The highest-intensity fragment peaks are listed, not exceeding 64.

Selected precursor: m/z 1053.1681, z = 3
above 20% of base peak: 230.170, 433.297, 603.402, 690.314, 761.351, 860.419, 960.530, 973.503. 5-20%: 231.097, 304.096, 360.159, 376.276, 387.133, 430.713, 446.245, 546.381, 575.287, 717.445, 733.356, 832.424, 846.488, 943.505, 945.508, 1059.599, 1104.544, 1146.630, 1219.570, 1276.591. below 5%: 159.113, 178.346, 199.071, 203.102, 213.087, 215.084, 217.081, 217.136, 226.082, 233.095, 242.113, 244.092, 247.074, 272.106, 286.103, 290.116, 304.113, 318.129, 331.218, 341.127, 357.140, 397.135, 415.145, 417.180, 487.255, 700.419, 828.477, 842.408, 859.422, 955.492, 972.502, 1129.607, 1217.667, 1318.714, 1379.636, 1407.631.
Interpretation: [TMT6plex]-TDEDAVLMDGMTESDTASVNENGLGK[TMT6plex] (99%)
PTMs: a TMT 6/10/11-plex tag on the N-terminus and a TMT 6/10/11-plex tag on K26 | Precursor mass error: -0.6 ppm | Explained intensity: 94% | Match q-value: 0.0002 | Protein match: Isoform 2 of RNA-binding protein FXR1 (FXR1, P51114-2) | Species: Homo sapiens | Order not shown by the fragments: T12-D15
Ion assignments: 860.419: b6 | 761.351: b5 | 690.314: b4 | 973.503: b7 | 433.297: y2 | 230.170: cleaved tag | 960.530: y7 | 603.402: y4 | 717.445: y5 | 1219.570: b9 | 832.424: a6 | 376.276: y1 | 446.245: b2 | 1276.591: b10 | 1146.630: y9 | 1104.544: b8 | 304.096: int. MDG | 546.381: y3 | 846.488: y6 | 231.097: int. TE | 1059.599: y8 | 943.505: y7-NH3 | 575.287: b3 | 733.356: a5 | 360.159: int. LMD | 945.508: a7 | 217.081: int. ES | 1217.667: y10 | 286.103: int. SDT-H2O | 199.071: int. ES-H2O | 1407.631: b11 | 272.106: int. GMT-H2O | 244.092: int. NE | 203.102: int. TE-CO | 700.419: y5-NH3 | 247.074: int. MD | 828.477: y6-H2O | 842.408: b6-H2O | 331.218: b1 | 1129.607: y9-NH3 | 304.113: int. SDT | 213.087: int. TE-H2O | 226.082: int. NE-H2O | 955.492: b7-H2O | 417.180: int. LMDG | 215.084: int. MT-H2O | 1379.636: a11 | 290.116: int. GMT | 1318.714: y11 | 233.095: int. MT | 318.129: int. TES

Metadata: The study covers Homo sapiens and Mus musculus. Sample conditions: material: patient-derived xenograft tumor; clinical group: ER-positive breast cancer; fraction: 05. Proteolysis: trypsin. Fragment spectra were generated by HCD and measured on LTQ Orbitrap.